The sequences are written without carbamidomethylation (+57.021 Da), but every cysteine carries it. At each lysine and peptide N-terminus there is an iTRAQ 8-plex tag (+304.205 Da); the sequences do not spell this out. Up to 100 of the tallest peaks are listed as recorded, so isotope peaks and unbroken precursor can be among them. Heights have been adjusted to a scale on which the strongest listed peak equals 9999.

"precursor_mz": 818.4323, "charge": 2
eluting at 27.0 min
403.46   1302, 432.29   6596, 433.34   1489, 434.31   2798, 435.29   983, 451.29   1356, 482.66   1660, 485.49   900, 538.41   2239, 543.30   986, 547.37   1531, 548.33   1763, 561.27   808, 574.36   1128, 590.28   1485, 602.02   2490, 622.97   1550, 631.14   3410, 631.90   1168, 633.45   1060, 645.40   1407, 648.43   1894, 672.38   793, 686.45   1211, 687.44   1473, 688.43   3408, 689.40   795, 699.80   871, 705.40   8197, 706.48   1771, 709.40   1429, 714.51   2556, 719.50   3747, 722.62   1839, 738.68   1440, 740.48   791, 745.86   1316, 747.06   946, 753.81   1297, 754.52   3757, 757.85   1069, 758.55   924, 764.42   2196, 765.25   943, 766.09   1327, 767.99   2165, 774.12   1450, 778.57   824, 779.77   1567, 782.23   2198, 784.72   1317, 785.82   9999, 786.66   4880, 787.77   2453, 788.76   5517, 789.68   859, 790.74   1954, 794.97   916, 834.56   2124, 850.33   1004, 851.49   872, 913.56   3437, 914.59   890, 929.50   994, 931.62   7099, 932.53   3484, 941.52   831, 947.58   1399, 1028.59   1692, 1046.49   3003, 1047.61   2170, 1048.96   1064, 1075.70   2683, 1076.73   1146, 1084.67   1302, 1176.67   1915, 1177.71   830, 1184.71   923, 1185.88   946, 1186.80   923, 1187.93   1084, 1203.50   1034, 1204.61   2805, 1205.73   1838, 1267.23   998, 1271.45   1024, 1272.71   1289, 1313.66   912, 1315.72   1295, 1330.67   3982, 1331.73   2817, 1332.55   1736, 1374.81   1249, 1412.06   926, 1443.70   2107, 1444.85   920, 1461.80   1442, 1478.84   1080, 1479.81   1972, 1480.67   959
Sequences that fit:
#1 ERDELQEGLSR (99%)
Modified residues: only the fixed ones
Molecular formula: C60[13C]7H114N21[15N]O25
Theoretical neutral mass: 1634.8531 Da
Error: -1.8 ppm
Backbone bonds with an ion: 9 of 10
Order not fixed by the main ion series: G8-L9
Matched peaks:
432.29: y4
433.34: y4+i
434.31: b1
435.29: b1+i
543.30: y5-H2O
561.27: y5
590.28: b2
602.02: y10^2
672.38: y6-NH3
687.44: b3-H2O
688.43: b3-NH3
705.40: b3
706.48: b3+i
834.56: b4
929.50: b5-H2O
931.62: y8
932.53: y8+i
947.58: b5
1046.49: y9
1047.61: y9+i
1204.61: b7
1205.73: b7+i
1374.81: b9
1461.80: b10

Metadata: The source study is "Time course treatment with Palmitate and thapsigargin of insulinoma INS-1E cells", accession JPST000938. Organism: Rattus rattus. The sample: material: INS-1E insulinoma cells; strain: INS-1E. Peptides were produced with trypsin as the protease. Spectra were acquired by CID fragmentation; the instrument was LTQ Orbitrap Velos. Fragment tolerance: 0.5 m/z.